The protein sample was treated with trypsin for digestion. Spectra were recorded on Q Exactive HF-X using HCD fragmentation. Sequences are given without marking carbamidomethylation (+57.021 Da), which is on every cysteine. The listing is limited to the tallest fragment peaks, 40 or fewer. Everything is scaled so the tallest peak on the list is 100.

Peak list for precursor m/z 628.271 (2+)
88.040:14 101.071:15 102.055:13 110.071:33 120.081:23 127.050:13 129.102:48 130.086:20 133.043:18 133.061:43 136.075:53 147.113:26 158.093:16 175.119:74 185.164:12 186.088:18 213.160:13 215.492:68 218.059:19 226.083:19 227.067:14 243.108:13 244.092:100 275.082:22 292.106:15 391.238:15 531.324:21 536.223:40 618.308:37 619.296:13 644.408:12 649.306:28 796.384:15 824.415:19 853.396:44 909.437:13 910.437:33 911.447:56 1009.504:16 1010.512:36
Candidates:
- CGGQGFLSCNR (0.99)
PTMs: only the fixed ones | Chemical formula: C49H78N18O17S2 | Intensity explained: 29% | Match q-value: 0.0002 | Measured neutral mass: 1254.527 Da | Residues whose order the peaks leave open: C1-G2, S8-N10
Fragment annotation: 175.119 -> y1 | 853.396 -> y7 | 536.223 -> y4 | 649.306 -> y5 | 120.081 -> immonium F | 275.082 -> b3 | 218.059 -> b2 | 133.043 -> a1 | 158.093 -> y1-NH3 | 101.071 -> immonium Q | 796.384 -> y6 | 243.108 -> internal GGQ